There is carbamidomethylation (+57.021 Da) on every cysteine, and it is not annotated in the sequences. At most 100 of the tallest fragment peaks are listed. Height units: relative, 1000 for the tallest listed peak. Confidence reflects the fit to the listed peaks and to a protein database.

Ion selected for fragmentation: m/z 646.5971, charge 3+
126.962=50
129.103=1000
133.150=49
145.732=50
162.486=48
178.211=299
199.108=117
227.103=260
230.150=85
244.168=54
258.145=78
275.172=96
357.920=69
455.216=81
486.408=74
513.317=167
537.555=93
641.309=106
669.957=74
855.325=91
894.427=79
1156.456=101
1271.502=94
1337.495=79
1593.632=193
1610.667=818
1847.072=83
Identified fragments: 513.317 y4
Call: GDSM[Oxidation]TDDQSDGGGDAPQIR - low
Measured neutral mass: 1936.769 Da

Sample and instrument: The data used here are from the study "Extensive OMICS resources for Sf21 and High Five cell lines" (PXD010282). The study's record names Spodoptera frugiperda and Trichoplusia ni. Sample conditions: strain: High Five; material: cells; extract: tryptic peptides, high pH reversed-phase prefractionated; method: MaxQuant Andromeda peak list, HCD FTMS. Proteins were cut into peptides with trypsin. Fragments with a clear isotope pattern were recalculated as singly charged ions.